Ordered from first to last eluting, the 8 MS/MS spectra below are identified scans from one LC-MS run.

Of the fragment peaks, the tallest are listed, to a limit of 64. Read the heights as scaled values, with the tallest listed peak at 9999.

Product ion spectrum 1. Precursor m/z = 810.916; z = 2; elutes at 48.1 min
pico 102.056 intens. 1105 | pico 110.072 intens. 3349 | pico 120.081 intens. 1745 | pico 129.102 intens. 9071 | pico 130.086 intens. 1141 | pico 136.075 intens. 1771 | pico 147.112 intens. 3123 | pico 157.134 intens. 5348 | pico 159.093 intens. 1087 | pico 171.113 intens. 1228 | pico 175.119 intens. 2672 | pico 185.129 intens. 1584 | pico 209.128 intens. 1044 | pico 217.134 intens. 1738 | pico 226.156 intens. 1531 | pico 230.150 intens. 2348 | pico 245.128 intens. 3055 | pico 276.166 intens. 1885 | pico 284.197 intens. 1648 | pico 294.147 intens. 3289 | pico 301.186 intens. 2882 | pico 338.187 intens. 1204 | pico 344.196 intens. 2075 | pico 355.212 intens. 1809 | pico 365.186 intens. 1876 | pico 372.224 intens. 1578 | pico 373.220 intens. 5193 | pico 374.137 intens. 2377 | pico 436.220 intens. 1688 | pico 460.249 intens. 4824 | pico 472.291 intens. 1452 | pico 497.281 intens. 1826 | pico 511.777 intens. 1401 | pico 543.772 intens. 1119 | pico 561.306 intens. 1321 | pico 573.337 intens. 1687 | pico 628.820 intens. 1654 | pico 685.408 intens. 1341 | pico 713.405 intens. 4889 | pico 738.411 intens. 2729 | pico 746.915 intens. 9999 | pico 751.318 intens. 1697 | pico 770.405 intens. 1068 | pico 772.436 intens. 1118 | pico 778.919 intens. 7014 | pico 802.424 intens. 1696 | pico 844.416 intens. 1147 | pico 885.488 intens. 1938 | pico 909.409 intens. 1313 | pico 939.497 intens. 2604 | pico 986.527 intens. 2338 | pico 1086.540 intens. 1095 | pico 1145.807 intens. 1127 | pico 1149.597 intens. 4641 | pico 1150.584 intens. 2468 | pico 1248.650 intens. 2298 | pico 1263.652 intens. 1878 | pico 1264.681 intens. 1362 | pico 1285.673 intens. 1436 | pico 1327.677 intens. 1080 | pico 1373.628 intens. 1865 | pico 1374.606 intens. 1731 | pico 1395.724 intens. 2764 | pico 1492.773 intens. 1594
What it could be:
- RPAQFLPEM(ox)VAAM(ox)K | 0.99
Mods: oxidation on M9 and oxidation on M13
Backbone bonds with an ion: 7 of 13
Protein's organism: Homo sapiens
Explained peaks:
147.112,y1
294.147,y2
365.186,y3
436.220,y4
713.405,b6
939.497,b8
1086.540,b9
543.772,b9++
628.820,b11++
1327.677,b12
129.102,y1-H2O
130.086,y1-NH3
230.150,y2-CH4SO
301.186,y3-CH4SO
372.224,y4-CH4SO
844.416,y8-CH4SO
685.408,a6
102.056,imm E
120.081,imm F

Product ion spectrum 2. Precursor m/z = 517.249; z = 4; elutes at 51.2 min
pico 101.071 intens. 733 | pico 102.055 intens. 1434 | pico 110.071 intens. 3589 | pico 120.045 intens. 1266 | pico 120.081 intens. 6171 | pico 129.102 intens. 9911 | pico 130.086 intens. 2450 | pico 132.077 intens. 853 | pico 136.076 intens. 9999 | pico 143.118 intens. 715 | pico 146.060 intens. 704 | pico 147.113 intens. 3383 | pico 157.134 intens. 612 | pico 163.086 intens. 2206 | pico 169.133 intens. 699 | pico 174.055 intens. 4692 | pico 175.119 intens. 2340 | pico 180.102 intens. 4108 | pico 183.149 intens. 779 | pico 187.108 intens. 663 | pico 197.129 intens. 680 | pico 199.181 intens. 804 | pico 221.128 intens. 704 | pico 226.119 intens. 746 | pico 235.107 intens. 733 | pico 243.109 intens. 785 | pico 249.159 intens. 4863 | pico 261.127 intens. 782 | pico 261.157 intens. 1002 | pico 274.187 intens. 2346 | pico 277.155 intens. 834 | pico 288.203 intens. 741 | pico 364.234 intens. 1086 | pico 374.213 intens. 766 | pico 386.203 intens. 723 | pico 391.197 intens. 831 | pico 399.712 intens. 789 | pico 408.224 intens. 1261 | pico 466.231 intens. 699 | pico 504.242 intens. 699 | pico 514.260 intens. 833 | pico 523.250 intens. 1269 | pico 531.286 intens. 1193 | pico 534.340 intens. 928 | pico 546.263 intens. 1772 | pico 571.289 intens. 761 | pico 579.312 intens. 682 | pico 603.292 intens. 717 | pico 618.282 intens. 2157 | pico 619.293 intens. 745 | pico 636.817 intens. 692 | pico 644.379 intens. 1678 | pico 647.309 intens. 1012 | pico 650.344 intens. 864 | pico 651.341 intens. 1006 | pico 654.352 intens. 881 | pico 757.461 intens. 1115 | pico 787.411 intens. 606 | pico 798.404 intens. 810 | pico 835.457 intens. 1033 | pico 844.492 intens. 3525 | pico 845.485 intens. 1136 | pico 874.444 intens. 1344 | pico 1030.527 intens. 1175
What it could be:
- IM(ox)TFRPTM(ox)EEFKDFNK | 0.90
Mods: oxidation on M2 and oxidation on M8
Backbone bonds with an ion: 7 of 15
Protein's organism: Homo sapiens
Explained peaks:
147.113,y1
261.157,y2
408.224,y3
523.250,y4
651.341,y5
798.404,y6
399.712,y6++
261.127,b2
129.102,y1-H2O
130.086,y1-NH3
391.197,y3-NH3
197.129,b2-CH4SO
102.055,imm E
120.081,imm F

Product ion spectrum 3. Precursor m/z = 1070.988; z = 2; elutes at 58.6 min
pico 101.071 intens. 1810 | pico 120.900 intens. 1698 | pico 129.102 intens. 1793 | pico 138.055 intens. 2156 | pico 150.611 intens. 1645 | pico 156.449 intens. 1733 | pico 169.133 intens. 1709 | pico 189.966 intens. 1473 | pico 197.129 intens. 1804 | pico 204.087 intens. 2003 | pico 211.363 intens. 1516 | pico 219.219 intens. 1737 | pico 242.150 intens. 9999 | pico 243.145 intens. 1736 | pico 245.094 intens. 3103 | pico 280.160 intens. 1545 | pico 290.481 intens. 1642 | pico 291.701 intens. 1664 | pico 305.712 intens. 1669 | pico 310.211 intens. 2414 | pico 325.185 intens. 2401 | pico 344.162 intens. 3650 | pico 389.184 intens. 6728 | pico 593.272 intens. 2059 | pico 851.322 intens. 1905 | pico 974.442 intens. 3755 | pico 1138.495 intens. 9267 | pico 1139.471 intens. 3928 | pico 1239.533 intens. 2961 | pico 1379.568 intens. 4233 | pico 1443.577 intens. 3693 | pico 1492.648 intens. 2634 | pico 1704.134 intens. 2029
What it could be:
- LQM(ox)PVLGM(ox)TPADDFC(cam)QGTK | 0.90
Mods: oxidation on M3, oxidation on M8 and carbamidomethylation on C15
Backbone bonds with an ion: 6 of 18
Protein's organism: Homo sapiens
Explained peaks:
593.272,y5
1138.495,y10
1239.533,y11
1443.577,y13
242.150,b2
389.184,b3
129.102,y1-H2O
325.185,b3-CH4SO
310.211,internal PVL
344.162,internal M(ox)PV
101.071,imm Q

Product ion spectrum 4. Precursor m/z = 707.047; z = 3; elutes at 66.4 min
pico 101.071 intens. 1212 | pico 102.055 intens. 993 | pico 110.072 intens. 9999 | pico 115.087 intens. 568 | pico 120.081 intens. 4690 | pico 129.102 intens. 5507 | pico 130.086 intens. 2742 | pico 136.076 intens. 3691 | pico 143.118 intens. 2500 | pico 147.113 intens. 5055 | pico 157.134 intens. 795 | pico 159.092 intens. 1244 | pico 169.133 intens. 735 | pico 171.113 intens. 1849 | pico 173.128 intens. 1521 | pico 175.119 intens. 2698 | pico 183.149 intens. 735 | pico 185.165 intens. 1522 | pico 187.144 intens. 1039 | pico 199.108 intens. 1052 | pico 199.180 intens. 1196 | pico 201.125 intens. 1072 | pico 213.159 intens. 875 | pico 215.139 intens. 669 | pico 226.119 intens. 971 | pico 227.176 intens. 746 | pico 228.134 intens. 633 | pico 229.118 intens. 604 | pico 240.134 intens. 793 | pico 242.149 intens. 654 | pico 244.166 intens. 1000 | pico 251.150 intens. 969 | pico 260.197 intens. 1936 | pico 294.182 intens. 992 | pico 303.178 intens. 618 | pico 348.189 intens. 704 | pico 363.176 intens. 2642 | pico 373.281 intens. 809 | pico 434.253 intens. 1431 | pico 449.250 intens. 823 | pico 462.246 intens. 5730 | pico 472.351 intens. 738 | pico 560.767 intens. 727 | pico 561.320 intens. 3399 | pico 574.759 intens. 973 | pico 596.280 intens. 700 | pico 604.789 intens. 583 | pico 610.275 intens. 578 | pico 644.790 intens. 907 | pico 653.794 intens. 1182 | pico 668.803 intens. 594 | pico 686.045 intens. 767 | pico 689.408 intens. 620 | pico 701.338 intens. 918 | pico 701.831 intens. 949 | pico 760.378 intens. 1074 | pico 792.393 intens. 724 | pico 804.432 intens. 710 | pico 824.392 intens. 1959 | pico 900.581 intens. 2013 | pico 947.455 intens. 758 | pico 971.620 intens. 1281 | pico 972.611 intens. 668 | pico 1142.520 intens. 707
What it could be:
- TPLHM(ox)AASEGHASIVEVLLK | 0.99
Mods: oxidation on M5
Backbone bonds with an ion: 10 of 19
Protein's organism: Homo sapiens
Explained peaks:
147.113,y1
260.197,y2
373.281,y3
187.144,y3++
472.351,y4
900.581,y8
971.620,y9
199.108,b2
449.250,b4
596.280,b5
574.759,b11++
610.275,b12++
653.794,b13++
824.392,b16++
129.102,y1-H2O
130.086,y1-NH3
294.182,b3-H2O
947.455,b10-CH4SO
644.790,b13-H2O++
701.338,b14-H2O++
171.113,a2
102.055,imm E
110.072,imm H

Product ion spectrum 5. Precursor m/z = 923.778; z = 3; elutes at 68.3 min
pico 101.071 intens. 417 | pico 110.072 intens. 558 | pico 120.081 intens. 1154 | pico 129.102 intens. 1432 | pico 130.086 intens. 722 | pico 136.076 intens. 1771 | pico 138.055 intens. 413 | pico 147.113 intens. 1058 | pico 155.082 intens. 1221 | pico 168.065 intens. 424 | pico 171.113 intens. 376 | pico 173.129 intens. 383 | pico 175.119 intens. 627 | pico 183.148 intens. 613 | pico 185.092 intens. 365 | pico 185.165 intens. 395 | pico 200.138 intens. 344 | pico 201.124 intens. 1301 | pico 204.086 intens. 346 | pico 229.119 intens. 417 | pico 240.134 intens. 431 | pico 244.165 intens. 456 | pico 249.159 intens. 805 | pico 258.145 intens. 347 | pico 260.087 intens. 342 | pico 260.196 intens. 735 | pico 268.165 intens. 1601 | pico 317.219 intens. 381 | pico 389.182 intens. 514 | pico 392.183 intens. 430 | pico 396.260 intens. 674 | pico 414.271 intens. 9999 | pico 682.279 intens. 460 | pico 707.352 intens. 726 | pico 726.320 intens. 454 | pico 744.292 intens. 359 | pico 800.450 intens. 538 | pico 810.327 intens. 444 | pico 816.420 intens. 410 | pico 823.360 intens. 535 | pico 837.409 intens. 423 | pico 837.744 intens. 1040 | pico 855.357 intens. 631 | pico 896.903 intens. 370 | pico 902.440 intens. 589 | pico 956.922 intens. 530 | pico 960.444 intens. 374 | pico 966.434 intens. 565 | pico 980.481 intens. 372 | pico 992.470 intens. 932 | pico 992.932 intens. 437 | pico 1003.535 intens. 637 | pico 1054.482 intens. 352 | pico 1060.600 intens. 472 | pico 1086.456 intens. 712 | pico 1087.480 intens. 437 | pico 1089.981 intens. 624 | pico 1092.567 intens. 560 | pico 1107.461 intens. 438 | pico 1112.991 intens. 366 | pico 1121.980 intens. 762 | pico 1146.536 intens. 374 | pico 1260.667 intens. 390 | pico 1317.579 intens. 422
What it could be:
- GSDPSTHQRPPSEM(ox)ADFLSDAIPGLK | 0.90
Mods: oxidation on M14
Backbone bonds with an ion: 12 of 25
Protein's organism: Homo sapiens
Explained peaks:
147.113,y1
260.196,y2
317.219,y3
414.271,y4
800.450,y8
1060.600,y10
902.440,y17++
980.481,y18++
837.409,y23+++
260.087,b3
682.279,b7
810.327,b8
966.434,b9
855.357,b16++
1086.456,b20++
1121.980,b21++
129.102,y1-H2O
130.086,y1-NH3
396.260,y4-H2O
1112.991,b21-H2O++
155.082,internal PG
171.113,internal GL
173.129,internal LS-CO
185.092,internal PS
201.124,internal LS
268.165,internal IPG
707.352,internal PSTHQR
101.071,imm Q
110.072,imm H
120.081,imm F
837.744,y23+++ M+1

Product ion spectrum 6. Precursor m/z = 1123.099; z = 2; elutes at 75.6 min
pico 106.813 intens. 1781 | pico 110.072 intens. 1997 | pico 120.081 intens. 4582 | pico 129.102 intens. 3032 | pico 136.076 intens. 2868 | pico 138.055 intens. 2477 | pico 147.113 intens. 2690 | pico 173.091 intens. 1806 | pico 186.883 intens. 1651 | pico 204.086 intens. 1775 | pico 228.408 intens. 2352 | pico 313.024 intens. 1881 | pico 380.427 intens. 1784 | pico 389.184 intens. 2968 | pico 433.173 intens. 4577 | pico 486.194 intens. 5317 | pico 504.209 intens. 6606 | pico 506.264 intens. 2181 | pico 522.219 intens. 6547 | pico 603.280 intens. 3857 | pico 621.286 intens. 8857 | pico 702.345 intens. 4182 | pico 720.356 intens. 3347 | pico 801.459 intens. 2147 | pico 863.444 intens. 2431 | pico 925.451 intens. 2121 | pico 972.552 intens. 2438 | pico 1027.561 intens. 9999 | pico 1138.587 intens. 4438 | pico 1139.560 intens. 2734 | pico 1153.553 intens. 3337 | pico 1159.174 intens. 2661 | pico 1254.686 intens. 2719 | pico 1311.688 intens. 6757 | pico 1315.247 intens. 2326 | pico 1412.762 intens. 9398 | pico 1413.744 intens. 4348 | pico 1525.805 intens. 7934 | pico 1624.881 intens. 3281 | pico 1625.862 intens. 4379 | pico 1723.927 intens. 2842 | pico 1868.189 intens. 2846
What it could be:
- DSFTAVVITGVQPEHIQYLK | 0.90
Mods: none
Backbone bonds with an ion: 9 of 19
Protein's organism: Homo sapiens
Explained peaks:
147.113,y1
801.459,y6
1027.561,y8
1254.686,y10
1311.688,y11
1412.762,y12
1624.881,y14
522.219,b5
621.286,b6
720.356,b7
129.102,y1-H2O
1138.587,y9-NH3
433.173,b4-H2O
504.209,b5-H2O
603.280,b6-H2O
702.345,b7-H2O
173.091,internal TA
110.072,imm H
120.081,imm F
136.076,imm Y

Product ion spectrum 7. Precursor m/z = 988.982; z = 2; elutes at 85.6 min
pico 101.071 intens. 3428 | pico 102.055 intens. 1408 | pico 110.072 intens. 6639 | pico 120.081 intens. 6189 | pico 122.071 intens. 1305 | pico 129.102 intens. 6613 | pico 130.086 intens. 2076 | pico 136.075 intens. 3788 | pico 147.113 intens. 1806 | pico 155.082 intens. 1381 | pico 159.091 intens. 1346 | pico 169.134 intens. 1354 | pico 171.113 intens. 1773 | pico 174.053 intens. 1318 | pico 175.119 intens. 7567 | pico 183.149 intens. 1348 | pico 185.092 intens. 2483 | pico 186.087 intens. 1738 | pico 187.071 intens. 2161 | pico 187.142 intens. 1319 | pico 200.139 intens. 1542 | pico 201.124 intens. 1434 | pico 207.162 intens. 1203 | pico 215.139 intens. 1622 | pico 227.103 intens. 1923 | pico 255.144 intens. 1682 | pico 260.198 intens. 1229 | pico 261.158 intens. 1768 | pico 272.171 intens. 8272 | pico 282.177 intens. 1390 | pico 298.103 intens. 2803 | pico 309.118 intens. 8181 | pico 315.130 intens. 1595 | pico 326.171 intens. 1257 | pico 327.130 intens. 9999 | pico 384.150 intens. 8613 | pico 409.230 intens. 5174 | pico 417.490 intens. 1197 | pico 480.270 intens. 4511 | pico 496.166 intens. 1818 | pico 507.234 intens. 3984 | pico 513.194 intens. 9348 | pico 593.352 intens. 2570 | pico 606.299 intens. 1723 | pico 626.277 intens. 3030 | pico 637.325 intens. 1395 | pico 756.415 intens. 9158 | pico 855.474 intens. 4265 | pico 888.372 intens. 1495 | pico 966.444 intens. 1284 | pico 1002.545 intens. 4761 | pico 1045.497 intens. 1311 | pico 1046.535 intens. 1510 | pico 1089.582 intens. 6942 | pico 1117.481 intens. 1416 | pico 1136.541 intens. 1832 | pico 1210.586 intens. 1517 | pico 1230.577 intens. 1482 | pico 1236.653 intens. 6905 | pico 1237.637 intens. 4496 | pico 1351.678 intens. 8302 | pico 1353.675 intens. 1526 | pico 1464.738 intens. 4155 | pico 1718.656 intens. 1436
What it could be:
- (pyro)-QSQGEIDFSFVYLAHPR | 0.99
Mods: cyclisation to pyroglutamate on the N-terminus
Backbone bonds with an ion: 14 of 16
Protein's organism: Homo sapiens
Explained peaks:
175.119,y1
272.171,y2
409.230,y3
480.270,y4
593.352,y5
756.415,y6
855.474,y7
1002.545,y8
1089.582,y9
1236.653,y10
1351.678,y11
327.130,b3
384.150,b4
513.194,b5
626.277,b6
888.372,b8
255.144,y2-NH3
309.118,b3-H2O
496.166,b5-NH3
186.087,internal QG
187.071,internal GE
315.130,internal QGE
101.071,imm Q
102.055,imm E
110.072,imm H
120.081,imm F
136.075,imm Y

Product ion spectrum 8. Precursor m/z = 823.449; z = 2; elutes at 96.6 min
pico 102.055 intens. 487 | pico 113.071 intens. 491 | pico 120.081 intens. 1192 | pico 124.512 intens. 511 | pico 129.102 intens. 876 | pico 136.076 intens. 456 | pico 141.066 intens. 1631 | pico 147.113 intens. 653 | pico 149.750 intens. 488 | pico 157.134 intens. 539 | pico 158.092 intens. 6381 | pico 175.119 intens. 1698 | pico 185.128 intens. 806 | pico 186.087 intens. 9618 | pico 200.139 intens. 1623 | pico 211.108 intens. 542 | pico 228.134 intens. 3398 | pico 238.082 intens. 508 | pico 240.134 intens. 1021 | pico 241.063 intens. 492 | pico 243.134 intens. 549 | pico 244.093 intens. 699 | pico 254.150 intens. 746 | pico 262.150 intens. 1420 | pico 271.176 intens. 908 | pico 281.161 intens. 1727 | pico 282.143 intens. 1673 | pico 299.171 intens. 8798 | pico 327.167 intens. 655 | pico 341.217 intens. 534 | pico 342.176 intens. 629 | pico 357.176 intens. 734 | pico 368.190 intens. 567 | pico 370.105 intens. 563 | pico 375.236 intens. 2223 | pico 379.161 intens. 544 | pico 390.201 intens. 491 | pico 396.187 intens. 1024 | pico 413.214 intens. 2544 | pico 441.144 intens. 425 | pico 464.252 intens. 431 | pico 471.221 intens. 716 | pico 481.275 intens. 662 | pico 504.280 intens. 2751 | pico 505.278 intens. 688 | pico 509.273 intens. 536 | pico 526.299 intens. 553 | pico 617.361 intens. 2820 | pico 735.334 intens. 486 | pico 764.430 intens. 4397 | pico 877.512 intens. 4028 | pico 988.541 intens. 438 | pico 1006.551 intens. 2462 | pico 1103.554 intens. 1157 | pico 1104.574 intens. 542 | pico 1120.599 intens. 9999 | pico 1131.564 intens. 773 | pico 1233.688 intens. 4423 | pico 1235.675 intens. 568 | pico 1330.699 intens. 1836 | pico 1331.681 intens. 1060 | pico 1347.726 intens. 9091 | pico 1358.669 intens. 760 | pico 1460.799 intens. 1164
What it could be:
- NAININELFIEISR | 0.99
Mods: none
Backbone bonds with an ion: 12 of 13
Protein's organism: Homo sapiens
Explained peaks:
175.119,y1
262.150,y2
375.236,y3
504.280,y4
617.361,y5
764.430,y6
877.512,y7
1006.551,y8
1120.599,y9
1233.688,y10
1347.726,y11
1460.799,y12
186.087,b2
299.171,b3
413.214,b4
526.299,b5
988.541,y8-H2O
1330.699,y11-NH3
281.161,b3-H2O
282.143,b3-NH3
396.187,b4-NH3
509.273,b5-NH3
158.092,a2
271.176,a3
157.134,internal AI-CO
185.128,internal AI
200.139,internal IN-CO
228.134,internal IN
243.134,internal EL
244.093,internal NE
341.217,internal INI
342.176,internal NIN
357.176,internal INE
390.201,internal ELF
471.221,internal NINE
102.055,imm E
120.081,imm F

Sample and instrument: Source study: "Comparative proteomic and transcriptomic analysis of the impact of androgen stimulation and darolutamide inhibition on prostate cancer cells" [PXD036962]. Sample species: Homo sapiens. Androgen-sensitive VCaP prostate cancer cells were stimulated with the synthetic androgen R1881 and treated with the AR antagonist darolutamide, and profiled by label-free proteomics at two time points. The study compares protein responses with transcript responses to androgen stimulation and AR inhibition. The sample: strain: VCaP; material: prostate cancer cell line. Protease for the digest: trypsin. Spectra were acquired by HCD fragmentation; the instrument was Q Exactive Plus.